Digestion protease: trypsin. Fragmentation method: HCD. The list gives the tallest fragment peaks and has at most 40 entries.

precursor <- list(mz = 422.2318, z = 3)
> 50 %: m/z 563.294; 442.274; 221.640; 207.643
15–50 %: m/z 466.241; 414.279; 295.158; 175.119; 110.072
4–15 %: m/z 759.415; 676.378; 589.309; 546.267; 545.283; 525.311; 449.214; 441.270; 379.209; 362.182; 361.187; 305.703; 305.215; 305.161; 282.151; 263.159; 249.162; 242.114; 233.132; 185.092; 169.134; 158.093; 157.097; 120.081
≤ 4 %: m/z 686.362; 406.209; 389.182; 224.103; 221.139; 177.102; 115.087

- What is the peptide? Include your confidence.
  1. [TMTpro]-HM[Oxidation]LPSGFR: firm

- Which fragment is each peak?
  110.07 = imm(H); 120.08 = imm(F); 157.10 = int PS-CO; 158.09 = y1-NH3; 175.12 = y1; 185.09 = int PS; 221.64 = b1^2+; 224.10 = int PSG-H2O; 242.11 = int PSG; 282.15 = y5^2+; 295.16 = b2^2+; 305.16 = y2-NH3; 305.22 = cleaved tag; 362.18 = y3-NH3; 379.21 = y3; 389.18 = int PSGF; 414.28 = a1; 442.27 = b1; 449.21 = y4-NH3; 466.24 = y4; 525.31 = b2-CH4SO; 545.28 = y5-H2O; 546.27 = y5-NH3; 563.29 = y5; 589.31 = b2; 676.38 = y6; 759.42 = y7-CH4SO

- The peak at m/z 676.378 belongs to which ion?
  Identity of m/z 676.378: y6 - the last 6 residues (LPSGFR), charge 1+.

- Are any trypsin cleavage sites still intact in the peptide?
  Missed sites: 0.

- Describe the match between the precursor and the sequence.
  The error is +1.3 ppm relative to the theoretical m/z of 422.2312.